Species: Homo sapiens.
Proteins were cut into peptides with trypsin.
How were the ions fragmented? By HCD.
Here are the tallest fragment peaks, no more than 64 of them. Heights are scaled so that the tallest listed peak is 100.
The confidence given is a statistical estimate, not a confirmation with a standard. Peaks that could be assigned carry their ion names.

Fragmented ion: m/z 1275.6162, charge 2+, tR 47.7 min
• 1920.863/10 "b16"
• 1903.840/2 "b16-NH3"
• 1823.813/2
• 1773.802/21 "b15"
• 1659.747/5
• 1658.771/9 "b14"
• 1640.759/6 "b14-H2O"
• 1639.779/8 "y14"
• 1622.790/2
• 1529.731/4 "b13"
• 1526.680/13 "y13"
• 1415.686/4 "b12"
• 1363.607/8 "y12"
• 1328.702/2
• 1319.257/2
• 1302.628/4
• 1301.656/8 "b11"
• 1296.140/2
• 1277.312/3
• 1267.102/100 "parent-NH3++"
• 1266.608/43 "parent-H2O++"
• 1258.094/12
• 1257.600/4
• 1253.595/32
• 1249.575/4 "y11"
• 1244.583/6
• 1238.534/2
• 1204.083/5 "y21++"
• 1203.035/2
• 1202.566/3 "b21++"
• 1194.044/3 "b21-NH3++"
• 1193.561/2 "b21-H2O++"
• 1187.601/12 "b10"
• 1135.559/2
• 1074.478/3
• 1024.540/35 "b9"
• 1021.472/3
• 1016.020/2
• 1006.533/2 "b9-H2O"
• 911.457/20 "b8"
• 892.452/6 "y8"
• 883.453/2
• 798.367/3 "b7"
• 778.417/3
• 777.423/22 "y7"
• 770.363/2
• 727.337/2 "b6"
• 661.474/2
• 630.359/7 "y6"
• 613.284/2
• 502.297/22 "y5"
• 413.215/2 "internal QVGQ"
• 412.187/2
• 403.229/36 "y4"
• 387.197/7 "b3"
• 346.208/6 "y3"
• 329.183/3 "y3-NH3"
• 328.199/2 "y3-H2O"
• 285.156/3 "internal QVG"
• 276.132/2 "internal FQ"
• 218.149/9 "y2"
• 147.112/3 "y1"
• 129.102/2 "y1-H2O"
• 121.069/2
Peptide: (ac)-TSRPENAIIYNNNEDFQVGQAK, probability 0.99
Modifications: acetylation on the N-terminus; Calculated mass: 2549.2146 Da; Error: +1.3 ppm; From protein: Transketolase (TKT, P29401); Taxon: Homo sapiens; Neutral mass: 2549.218 Da